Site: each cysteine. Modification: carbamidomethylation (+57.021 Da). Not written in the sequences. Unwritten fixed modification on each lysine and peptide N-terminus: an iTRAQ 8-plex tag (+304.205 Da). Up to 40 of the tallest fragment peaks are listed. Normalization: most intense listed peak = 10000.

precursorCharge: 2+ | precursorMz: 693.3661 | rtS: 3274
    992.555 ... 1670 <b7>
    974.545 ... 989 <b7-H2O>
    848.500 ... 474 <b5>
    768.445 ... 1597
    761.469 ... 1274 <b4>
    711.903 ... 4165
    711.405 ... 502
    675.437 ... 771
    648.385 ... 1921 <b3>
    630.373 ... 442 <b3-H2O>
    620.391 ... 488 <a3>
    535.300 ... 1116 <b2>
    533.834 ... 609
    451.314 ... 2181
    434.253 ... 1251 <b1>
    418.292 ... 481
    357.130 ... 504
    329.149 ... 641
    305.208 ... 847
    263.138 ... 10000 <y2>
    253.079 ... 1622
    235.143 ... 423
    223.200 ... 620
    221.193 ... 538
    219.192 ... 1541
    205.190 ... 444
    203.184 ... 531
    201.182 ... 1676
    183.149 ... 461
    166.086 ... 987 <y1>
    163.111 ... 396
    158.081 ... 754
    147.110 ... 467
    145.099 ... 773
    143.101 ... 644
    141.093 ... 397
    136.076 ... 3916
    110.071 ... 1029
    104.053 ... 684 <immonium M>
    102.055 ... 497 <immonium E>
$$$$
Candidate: ETILSSGMPF
Certainty: 0.99
Modified residues: only the fixed ones; Formula: C55[13C]7H100N13[15N]O19S; Theoretical neutral mass: 1384.7215 Da; Precursor error: -2.8 ppm; Share of listed intensity explained: 43%; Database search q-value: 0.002; Protein: glutamyl aminopeptidase (C7M84_011596, A0A3R7NYB6); Peptide ends: one end was not made by the enzyme; Stretches of unproven order: S6-G7

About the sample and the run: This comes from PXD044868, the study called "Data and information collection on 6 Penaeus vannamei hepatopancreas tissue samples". The sample was taken from Penaeus vannamei. The sample: material: hepatopancreas; treatment: white spot syndrome virus infection; time: 12 h post infection. The peptides result from digestion with trypsin. What were the spectra measured on? Q Exactive HF.